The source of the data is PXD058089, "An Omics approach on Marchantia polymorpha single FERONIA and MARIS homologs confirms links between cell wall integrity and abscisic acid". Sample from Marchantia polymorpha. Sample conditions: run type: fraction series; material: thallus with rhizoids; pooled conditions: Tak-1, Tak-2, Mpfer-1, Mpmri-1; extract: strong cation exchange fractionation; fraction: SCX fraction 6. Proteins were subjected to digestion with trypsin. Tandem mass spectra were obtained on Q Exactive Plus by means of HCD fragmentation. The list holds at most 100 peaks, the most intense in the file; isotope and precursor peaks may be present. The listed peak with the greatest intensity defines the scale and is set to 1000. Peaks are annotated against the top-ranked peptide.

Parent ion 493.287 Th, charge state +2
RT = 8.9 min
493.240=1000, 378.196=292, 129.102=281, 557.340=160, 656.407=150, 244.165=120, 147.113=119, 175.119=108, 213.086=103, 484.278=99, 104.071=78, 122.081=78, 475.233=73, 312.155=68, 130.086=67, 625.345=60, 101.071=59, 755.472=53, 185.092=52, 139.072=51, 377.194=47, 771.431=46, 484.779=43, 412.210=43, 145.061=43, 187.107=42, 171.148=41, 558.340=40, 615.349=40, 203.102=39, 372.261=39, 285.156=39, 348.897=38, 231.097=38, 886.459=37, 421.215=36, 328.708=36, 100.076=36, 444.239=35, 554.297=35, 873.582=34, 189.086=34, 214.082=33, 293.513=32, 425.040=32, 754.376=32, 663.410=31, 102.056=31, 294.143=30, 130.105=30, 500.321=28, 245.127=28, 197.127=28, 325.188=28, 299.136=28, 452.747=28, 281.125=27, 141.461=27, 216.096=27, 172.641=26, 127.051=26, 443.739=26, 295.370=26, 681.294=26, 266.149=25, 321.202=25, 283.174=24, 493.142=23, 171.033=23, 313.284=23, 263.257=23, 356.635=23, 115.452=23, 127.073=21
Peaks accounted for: 101.071 Imm-Q, 102.056 a1, 129.102 y1-H2O, 130.086 y1-NH3, 130.105 y1-H2O+i, 147.113 y1, 203.102 a2, 213.086 b2-H2O, 231.097 b2, 244.165 y2, 285.156 internal VGQ, 312.155 b3-H2O, 328.708 y6^2, 372.261 y3, 484.278 parent-H2O^2, 484.779 parent-H2O^2+i, 500.321 y4, 557.340 y5, 558.340 y5+i, 656.407 y6, 755.472 y7
Call: ETVVGQKPK
Estimated confidence: very strong
Modified residues: none; Share of listed intensity explained: 34%; Cleavages seen: 7 of 8; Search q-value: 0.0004; Source protein: LOV domain-containing protein (AXG93_2787s1000, A0A176VWR1); Protein's organism: Marchantia polymorpha; Measured neutral mass: 984.559 Da